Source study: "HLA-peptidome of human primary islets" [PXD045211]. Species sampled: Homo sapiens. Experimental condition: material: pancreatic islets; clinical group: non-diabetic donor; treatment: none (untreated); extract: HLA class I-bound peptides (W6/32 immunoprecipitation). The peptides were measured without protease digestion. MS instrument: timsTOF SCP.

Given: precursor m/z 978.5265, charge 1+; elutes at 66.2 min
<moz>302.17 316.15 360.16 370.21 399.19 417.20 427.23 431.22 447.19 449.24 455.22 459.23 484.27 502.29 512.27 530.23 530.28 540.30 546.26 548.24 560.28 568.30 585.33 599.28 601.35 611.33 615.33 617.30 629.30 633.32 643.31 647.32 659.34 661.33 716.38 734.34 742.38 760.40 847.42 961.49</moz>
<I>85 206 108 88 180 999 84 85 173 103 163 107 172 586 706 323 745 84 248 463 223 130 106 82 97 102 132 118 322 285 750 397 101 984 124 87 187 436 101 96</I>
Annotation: 302.17: b3, 316.15: LSD internal, 360.16: DIM internal, 399.19: b4-H2O, 417.20: b4, 447.19: SDIM internal, 449.24: y4, 459.23: DIMV internal, 502.29: a5, 512.27: b5-H2O, 530.28: b5, 633.32: a6, 643.31: b6-H2O, 659.34: y6-H2O, 661.33: b6, 742.38: b7-H2O, 760.40: b7, 847.42: b8, 961.49: precursor-NH3
Best hit: TLSDIMVSL [99%]
Molecular formula: C42H75N9O15S; Precursor mass error: +9.1 ppm; Bonds covered: 6 of 8; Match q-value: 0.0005; Protein match: Testis-expressed protein 10 (TEX10, Q9NXF1); Protein positions: 436-444; Species: Homo sapiens; Measured neutral mass: 977.519 Da; Order not fixed by the main ion series: T1-S3